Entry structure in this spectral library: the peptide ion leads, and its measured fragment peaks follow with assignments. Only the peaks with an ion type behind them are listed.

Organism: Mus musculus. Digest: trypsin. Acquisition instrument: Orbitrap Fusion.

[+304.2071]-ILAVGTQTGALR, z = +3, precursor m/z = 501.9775
112.087 / 1 <R-NH3 immonium>, 141.066 / 6 <internal GT-H2O>, 158.093 / 12 <y1-NH3>,
159.077 / 8 <internal GT>, 175.119 / 27 <y1>, 185.129 / 3 <internal LA>,
212.104 / 6 <internal TQ-H2O>, 230.114 / 8 <internal TQ>, 271.177 / 7 <y2-NH3>,
288.204 / 5 <y2>, 305.215 / 15 <cleaved tag>, 314.183 / 7 <y6-H2O^2+>,
359.240 / 3 <y3>, 390.305 / 18 <a1>, 393.218 / 5 <y8-H2O^2+>,
399.236 / 4 <y4-NH3>, 416.263 / 38 <y4>, 418.300 / 75 <b1>,
500.284 / 4 <y5-NH3>, 517.311 / 48 <y5>, 531.384 / 83 <b2>,
574.427 / 5 <a3>, 602.422 / 100 <b3>, 627.359 / 4 <y6-H2O>,
628.344 / 16 <y6-NH3>, 645.370 / 15 <y6>, 701.490 / 10 <b4>,
746.418 / 9 <y7>, 758.511 / 6 <b5>, 785.429 / 20 <y8-H2O>,
803.439 / 31 <y8>, 884.497 / 6 <y9-H2O>, 902.505 / 4 <y9>,
955.536 / 4 <y10-H2O>, 1068.620 / 3 <y11-H2O>
Conf.: 99%

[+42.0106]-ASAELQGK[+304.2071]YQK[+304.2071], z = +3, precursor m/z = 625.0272
136.076 / 23 <Y immonium>, 159.077 / 19 <internal SA>, 173.092 / 19 <a2>,
183.077 / 54 <b2-H2O>, 201.087 / 52 <b2>, 254.114 / 100 <b3-H2O>,
272.125 / 74 <b3>, 288.120 / 38 <internal SAE>, 305.215 / 43 <cleaved tag>,
401.168 / 84 <b4>, 451.321 / 49 <y1>, 490.333 / 25 <internal GK[+304.2071]>,
579.380 / 49 <y2>, 616.387 / 46 <y5^2+>, 731.477 / 28 <internal LQGK[+304.2071]>,
742.443 / 46 <y3>
Conf.: 99%

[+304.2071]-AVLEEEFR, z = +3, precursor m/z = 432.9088
120.081 / 16 <F immonium>, 158.093 / 13 <y1-NH3>, 175.119 / 22 <y1>,
231.098 / 6 <internal EE-CO>, 241.083 / 11 <internal EE-H2O>, 259.093 / 8 <internal EE>,
305.162 / 13 <y2-NH3>, 305.215 / 13 <cleaved tag>, 322.188 / 29 <y2>,
348.258 / 19 <a1>, 376.253 / 100 <b1>, 447.327 / 14 <a2>,
451.231 / 11 <y3>, 475.321 / 48 <b2>, 562.264 / 5 <y4-H2O>,
580.274 / 12 <y4>, 588.406 / 7 <b3>, 691.307 / 11 <y5-H2O>,
709.317 / 17 <y5>
Conf.: 99%